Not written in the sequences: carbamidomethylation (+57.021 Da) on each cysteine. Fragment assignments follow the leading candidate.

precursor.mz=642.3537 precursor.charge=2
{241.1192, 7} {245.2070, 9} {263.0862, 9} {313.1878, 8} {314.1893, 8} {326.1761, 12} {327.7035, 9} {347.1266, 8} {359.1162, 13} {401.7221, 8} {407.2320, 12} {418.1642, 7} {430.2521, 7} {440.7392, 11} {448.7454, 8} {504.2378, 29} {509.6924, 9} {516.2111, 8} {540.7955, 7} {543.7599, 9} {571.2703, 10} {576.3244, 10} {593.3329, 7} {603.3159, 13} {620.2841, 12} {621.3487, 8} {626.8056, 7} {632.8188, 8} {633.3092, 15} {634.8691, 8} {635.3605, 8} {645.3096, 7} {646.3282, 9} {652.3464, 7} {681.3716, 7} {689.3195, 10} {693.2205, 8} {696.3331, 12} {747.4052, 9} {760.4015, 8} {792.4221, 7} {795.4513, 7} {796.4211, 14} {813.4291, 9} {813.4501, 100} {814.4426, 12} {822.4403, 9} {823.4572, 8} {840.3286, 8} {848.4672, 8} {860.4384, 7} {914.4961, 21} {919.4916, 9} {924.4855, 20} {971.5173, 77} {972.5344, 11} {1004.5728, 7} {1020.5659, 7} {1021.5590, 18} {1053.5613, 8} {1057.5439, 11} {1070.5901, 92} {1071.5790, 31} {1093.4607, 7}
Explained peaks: 504.2378 = y4, 603.3159 = y5, 813.4501 = y7, 407.2320 = y7(2+), 914.4961 = y8, 971.5173 = y9, 1070.5901 = y10, 313.1878 = b3, 796.4211 = y7-NH3, 448.7454 = y8-H2O(2+), 1053.5613 = y10-NH3, 576.3244 = y11-H2O(2+)
Sequence: NVVGTPLVQDNK
Certainty: 99%
Modifications: none
Molecular formula: C55H94N16O19
Calculated mass: 1282.6881 Da
Intensity explained: 44%
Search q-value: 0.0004
Source protein: Phosphoribosylamine--glycine ligase (purD, A0ABY6HXU8)
Residues: 206-217
Measured neutral mass: 1282.693 Da

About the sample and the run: Organism(s): Candidatus Lokiarchaeum ossiferum. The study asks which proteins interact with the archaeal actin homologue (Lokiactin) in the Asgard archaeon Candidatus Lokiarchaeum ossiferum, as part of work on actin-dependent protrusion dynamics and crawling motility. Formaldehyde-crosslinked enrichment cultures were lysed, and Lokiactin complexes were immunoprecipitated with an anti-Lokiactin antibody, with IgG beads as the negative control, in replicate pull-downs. Experimental condition: material: formaldehyde-crosslinked cell lysate; treatment: IgG beads (control); extract: immunoprecipitation, on-bead digest. Enzyme: trypsin. Instrument | timsTOF HT.